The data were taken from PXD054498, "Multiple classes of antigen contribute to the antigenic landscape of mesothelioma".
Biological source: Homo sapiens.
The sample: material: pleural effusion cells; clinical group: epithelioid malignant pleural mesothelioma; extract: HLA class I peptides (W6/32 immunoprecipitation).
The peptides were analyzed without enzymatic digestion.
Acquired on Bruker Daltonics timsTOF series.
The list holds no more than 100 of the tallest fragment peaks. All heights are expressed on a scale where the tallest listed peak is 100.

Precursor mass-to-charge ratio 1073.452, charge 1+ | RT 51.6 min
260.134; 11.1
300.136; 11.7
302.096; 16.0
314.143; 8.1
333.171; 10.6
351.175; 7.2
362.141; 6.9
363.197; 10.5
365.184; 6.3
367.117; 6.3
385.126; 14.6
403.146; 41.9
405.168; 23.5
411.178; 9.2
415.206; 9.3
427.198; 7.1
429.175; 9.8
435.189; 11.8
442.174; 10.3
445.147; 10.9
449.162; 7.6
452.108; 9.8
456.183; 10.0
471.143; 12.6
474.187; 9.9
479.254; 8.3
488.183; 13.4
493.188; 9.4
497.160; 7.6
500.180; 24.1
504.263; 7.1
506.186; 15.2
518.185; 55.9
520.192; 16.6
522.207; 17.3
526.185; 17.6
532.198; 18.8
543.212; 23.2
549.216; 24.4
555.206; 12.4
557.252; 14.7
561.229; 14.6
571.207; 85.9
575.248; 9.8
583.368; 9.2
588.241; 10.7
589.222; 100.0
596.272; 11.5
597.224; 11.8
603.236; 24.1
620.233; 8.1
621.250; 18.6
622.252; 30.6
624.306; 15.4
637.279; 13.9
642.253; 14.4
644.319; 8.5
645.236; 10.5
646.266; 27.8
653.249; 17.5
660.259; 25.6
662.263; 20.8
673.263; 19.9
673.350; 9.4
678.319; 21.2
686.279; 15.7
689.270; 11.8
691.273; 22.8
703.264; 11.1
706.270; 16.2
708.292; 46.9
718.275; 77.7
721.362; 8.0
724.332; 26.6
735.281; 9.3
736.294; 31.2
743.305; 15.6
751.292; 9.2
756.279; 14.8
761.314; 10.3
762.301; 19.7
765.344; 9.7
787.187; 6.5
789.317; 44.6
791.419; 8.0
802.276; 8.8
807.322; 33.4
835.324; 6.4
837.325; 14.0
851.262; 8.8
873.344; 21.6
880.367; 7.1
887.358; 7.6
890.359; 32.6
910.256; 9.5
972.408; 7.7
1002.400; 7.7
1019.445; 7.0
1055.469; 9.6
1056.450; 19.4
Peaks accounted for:
m/z 972.408: y8
m/z 518.185: b4
m/z 589.222: b5 +A
m/z 736.294: b6 +F
m/z 807.322: b7 +A
m/z 500.180: b4-H2O
m/z 571.207: b5-H2O
m/z 718.275: b6-H2O
m/z 789.317: b7-H2O
m/z 890.359: b8-H2O
m/z 260.134: a2
m/z 561.229: a5
m/z 708.292: a6
m/z 1055.469: prec-H2O
m/z 1056.450: prec-NH3
m/z 302.096: internal DDA
m/z 405.168: internal DAFA
m/z 449.162: internal DDAF
Candidate: TWDDAFATF (99%)
PTMs: none
Formula: C51H64N10O16
Theoretical neutral mass: 1072.4502 Da
Matched intensity: 37%
Backbone bonds with an ion: 5 of 8
Protein match: Leucine-rich repeat-containing protein 45 (LRRC45, Q96CN5)
Precursor neutral mass: 1072.445 Da